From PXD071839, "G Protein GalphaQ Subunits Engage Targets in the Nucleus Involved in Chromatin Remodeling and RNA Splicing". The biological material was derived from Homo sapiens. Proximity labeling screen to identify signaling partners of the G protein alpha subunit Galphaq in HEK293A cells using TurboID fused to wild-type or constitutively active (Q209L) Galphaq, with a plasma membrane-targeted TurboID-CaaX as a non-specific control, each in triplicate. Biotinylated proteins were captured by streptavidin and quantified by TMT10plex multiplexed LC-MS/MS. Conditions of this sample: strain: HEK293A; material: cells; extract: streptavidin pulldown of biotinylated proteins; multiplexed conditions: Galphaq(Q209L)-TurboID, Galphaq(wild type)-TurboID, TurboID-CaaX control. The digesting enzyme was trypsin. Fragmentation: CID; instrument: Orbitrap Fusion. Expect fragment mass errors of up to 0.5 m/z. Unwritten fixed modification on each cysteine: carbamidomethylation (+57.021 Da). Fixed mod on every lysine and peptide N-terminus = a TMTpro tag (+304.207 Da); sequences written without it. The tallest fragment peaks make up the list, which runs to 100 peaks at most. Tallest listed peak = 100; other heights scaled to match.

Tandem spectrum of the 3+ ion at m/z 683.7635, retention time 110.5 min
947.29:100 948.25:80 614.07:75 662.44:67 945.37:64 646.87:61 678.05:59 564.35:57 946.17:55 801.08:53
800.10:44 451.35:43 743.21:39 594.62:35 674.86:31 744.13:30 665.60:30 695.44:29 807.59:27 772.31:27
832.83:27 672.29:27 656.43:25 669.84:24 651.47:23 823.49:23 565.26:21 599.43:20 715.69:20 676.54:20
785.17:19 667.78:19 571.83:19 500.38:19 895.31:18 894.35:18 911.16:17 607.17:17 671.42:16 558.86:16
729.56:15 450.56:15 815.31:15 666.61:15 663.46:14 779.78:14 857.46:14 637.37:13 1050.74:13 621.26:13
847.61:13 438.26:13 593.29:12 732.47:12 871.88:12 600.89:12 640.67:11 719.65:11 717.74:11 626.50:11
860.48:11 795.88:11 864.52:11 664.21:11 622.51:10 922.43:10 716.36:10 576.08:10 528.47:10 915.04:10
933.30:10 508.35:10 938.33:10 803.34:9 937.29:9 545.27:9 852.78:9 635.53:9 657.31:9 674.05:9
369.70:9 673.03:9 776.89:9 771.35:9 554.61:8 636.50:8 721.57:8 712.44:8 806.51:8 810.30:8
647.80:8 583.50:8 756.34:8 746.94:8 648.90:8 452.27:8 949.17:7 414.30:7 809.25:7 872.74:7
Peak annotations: b6++ (614.07), y2 or b5++ (564.35), b9++ (800.10), y1 (451.35), b8++ (743.21), y3 (695.44), y4 (823.49), y7 (1050.74), y5 (922.43), y1 M+1 (452.27)
ID: KYVGAVQMLK 99%
Monoisotopic mass: 2048.2638 Da
Mass error: +2.4 ppm
Backbone bonds with an ion: 6 of 9
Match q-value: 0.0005
Taxon: Homo sapiens
Neutral mass: 2048.269 Da